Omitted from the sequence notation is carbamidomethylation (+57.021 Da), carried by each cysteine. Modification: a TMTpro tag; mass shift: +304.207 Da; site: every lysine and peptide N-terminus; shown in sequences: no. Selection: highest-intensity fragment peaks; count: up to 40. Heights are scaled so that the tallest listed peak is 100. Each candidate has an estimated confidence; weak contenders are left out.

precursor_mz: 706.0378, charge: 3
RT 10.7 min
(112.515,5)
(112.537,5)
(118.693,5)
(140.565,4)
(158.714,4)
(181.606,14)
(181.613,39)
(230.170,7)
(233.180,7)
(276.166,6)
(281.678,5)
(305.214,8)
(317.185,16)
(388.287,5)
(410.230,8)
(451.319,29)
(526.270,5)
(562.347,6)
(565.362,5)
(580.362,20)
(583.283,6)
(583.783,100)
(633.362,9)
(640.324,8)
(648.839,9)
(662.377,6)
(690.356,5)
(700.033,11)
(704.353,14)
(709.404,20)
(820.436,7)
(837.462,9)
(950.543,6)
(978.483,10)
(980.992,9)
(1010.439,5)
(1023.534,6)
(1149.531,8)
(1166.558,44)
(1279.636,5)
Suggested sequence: RGDTSTEDIQEEK
Estimated probability: 0.99
Modifications: only the fixed ones
Explained intensity: 68%
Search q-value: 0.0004
From protein: C-myc promoter-binding protein (DENND4A, Q7Z401)
Location: 918-930
Organism: Homo sapiens
Precursor neutral mass: 2115.092 Da
Ion assignments: 281.678 = y(2)-H2O++ | 305.214 = intact tag | 317.185 = b(3)++ | 410.230 = y(4)-H2O++ | 451.319 = y(1)+ | 526.270 = b(7)++ | 562.347 = y(2)-H2O+ | 580.362 = y(2)+ | 583.783 = b(8)++ | 633.362 = b(3)+ | 640.324 = b(9)++ | 700.033 = precursor-H2O+++ | 704.353 = b(10)++ | 709.404 = y(3)+ | 820.436 = y(4)-NH3+ | 837.462 = y(4)+ | 950.543 = y(5)+ | 1149.531 = b(8)-NH3+ | 1166.558 = b(8)+ | 1279.636 = b(9)+

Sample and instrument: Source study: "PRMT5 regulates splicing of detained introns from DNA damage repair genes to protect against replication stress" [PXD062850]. Species: Homo sapiens. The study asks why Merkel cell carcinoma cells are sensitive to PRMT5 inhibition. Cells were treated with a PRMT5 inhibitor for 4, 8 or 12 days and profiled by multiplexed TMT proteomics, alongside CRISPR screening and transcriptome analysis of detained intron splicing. Conditions of this sample: material: Merkel cell carcinoma cells. The protease here was trypsin. Instrument: Orbitrap Eclipse, HCD.